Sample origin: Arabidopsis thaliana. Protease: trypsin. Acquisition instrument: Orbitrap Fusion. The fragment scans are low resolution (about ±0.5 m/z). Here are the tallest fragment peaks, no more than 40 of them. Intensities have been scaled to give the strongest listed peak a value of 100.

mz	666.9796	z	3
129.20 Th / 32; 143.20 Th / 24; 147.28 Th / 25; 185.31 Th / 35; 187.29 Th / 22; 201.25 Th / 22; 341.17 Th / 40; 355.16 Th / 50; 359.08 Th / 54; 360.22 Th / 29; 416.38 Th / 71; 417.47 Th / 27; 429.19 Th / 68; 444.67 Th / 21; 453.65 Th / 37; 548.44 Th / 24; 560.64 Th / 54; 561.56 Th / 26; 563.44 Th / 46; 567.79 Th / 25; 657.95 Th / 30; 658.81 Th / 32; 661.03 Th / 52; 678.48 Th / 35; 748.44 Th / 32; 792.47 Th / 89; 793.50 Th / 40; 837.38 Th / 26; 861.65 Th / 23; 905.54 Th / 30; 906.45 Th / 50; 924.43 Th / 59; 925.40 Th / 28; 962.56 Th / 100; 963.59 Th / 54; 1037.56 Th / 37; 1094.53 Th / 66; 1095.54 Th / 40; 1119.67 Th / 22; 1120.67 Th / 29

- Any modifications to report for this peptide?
  Yes. Reportable: carbamidomethylation on C5.

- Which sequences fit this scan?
  * FRDEC[Carbamidomethyl]ESLGLNDFPTAK, probability 99%

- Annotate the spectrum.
  y9 962.56; y7 792.47; y4 416.38; b9 1094.53; b7 924.43; y9 M+1 963.59; prec-H2O(3+) 661.03; b7-H2O 906.45; y5 563.44; b9 M+1 1095.54; y7 M+1 793.50; b8 1037.56; y8(2+) 453.65; y6 678.48; y1-H2O 129.20; y8 905.54; b7 M+1 925.40; y4 M+1 417.47; b6 837.38; y1 147.28; y2-NH3 or b3-H2O(2+) 201.25

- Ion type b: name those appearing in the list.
  b6, b7, b8 and b9.